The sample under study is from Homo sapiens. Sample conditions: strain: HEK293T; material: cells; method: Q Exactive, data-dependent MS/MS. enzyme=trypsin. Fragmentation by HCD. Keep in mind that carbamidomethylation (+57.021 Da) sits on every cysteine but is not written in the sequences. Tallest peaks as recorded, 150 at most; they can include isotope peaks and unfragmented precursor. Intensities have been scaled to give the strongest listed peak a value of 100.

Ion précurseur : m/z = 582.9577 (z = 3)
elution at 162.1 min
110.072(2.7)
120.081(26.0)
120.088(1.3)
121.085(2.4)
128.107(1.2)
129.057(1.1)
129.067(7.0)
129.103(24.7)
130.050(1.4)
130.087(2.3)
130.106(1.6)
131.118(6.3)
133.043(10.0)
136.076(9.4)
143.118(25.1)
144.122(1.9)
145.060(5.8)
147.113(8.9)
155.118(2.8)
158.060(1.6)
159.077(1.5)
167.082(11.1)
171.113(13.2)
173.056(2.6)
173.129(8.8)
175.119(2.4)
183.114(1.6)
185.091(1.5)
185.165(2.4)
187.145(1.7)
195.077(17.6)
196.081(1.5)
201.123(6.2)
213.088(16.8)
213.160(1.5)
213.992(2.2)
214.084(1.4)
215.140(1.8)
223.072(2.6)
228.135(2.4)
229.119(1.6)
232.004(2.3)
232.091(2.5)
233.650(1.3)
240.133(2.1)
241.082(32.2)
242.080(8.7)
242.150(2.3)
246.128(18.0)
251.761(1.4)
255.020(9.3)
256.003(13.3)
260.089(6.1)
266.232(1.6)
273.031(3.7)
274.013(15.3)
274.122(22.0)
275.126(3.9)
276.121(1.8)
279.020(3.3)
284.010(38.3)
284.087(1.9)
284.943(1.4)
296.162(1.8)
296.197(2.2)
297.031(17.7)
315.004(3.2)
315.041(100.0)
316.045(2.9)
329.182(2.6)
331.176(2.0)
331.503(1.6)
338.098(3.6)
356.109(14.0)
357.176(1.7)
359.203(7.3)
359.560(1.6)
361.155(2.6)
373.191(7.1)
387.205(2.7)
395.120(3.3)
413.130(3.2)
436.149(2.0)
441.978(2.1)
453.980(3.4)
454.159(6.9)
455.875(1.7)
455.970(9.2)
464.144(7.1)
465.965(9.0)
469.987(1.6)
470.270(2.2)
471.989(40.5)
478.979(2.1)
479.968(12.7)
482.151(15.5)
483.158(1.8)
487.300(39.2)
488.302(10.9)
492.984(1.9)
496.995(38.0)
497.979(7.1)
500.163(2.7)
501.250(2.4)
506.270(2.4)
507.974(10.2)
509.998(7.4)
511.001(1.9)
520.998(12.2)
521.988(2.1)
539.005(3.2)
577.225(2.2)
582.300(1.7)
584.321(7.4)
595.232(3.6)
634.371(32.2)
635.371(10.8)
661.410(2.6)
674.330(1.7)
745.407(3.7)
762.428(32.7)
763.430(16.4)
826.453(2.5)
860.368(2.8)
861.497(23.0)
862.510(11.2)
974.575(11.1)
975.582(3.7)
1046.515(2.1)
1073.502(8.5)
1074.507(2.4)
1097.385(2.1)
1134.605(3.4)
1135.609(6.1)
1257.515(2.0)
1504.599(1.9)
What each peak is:
147.113	y1 +K
487.300	y4 +PSR
634.371	y5 +F
762.428	y6 +Q
861.497	y7 +V
974.575	y8 +L
1134.605	y9 +C
241.082	b2 +(pyro)-QE
356.109	b3 +D
413.130	b4 +G
500.163	b5 +S
129.103	y1-H2O
130.087	y1-NH3
470.270	y4-NH3
745.407	y6-NH3
223.072	b2-H2O
338.098	b3-H2O
395.120	b4-H2O
482.151	b5-H2O
595.232	b6-H2O
213.088	a2
242.080	internal-DGS-H2O
260.089	internal-DGS
361.155	internal-SLC
373.191	internal-CLV
387.205	internal-LCL
501.250	internal-CLVQ
120.081	immonium F
133.043	immonium C(cam)
121.085	immonium F iso1
130.106	y1-H2O iso1
483.158	b5-H2O iso1
488.302	y4 iso1
635.371	y5 iso1
763.430	y6 iso1
975.582	y8 iso1
First choice: (pyro)-QEDGSLCLVQFPSRK
Conf.: 99%
Intensity explained: 37%; Bond coverage: 11 of 14; Source protein: Signal recognition particle 19 kDa protein (SRP19, P09132); Protein positions: 88-102